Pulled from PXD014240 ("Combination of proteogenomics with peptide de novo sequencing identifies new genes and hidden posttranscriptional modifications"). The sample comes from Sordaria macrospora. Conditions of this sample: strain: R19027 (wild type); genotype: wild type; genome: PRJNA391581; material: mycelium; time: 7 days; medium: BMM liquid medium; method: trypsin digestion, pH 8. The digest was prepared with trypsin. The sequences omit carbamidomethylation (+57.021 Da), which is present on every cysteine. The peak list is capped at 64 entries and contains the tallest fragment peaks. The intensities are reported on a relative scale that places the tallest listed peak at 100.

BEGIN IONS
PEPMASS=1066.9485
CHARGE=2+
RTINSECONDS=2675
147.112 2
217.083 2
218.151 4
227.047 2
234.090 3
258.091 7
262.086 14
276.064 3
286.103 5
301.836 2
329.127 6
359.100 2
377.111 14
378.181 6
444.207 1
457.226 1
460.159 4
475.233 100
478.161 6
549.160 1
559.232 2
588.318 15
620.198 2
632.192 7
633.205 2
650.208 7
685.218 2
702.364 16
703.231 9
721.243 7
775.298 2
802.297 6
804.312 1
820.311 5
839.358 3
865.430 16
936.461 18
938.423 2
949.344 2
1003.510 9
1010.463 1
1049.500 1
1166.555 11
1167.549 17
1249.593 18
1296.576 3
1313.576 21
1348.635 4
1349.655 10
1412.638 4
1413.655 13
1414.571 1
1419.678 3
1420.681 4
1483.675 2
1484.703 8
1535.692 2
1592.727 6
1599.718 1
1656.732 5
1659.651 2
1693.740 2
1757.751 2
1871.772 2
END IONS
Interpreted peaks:
147.11 y1
217.08 internal DT
218.15 y2
234.09 a2
258.09 internal PC
262.09 b2
276.06 internal CD
329.13 internal PCA
359.10 b3-H2O
377.11 b3
378.18 y3
457.23 y4-H2O
475.23 y4
478.16 b4
588.32 y5
632.19 b6-H2O
650.21 b6
702.36 y6
703.23 b7-H2O
721.24 b7
802.30 b8-H2O
820.31 b8
865.43 y7
936.46 y8
949.34 b9-H2O
1166.56 y10
1249.59 y11-CH4SO
1296.58 y11-NH3
1313.58 y11
1412.64 y12
1483.68 y13
Possible identities:
  TCDTGDAVM[Oxidation]TEAYNLPCAK [99%]
Calculated mass: 2131.8860 Da
Precursor error: -1.7 ppm
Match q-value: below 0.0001
Organism: Sordaria macrospora
Residues whose order the peaks leave open: T1-C2, G5-D6, T10-E11